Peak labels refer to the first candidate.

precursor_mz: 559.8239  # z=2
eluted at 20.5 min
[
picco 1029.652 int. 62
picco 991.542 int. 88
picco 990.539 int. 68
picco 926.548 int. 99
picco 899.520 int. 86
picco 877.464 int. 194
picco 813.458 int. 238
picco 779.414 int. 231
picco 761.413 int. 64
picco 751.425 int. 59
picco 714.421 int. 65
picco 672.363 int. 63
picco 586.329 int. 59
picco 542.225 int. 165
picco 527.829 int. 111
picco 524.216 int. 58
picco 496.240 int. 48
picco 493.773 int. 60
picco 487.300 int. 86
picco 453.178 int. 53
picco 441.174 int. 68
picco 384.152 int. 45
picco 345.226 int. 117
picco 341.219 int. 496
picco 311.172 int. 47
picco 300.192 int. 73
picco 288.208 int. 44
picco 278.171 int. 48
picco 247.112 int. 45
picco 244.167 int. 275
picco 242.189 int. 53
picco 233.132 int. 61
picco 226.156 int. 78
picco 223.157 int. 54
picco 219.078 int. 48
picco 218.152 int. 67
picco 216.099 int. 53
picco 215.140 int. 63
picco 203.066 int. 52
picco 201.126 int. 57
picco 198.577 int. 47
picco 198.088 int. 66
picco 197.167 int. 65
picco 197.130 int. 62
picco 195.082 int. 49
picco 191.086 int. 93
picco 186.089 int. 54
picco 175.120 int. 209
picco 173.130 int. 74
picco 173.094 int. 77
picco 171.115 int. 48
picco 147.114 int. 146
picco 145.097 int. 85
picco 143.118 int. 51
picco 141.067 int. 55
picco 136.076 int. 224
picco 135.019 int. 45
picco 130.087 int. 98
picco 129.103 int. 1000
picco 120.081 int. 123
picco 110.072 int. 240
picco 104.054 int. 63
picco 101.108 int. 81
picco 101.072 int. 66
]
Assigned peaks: y1 +R 175.120, y2 +L 288.208, y7 877.464, y8 +I 990.539, b2 +KI 242.189, y8-CH4SO 926.548, b4-H2O++ 226.156, a1 101.108, parent-CH4SO++ 527.829, imm M 104.054
Candidates, best first:
1) KINIM(+15.99)TNLR (prob. 90%)
Monoisotopic mass: 1117.6278 Da
Explained intensity: 14%
Bond coverage: 4 of 8
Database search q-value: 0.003
Measured neutral mass: 1117.633 Da
Order not fixed by the main ion series: N3-N7

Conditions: Sample source (organism): Saccharomyces cerevisiae. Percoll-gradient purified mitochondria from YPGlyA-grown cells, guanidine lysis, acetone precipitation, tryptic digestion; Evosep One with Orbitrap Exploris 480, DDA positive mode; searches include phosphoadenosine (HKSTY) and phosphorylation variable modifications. Sample details: material: mitochondria; genotype: fmp40 deletion; method: Orbitrap Exploris 480, DDA positive mode. Enzyme: trypsin. Acquired with HCD fragmentation.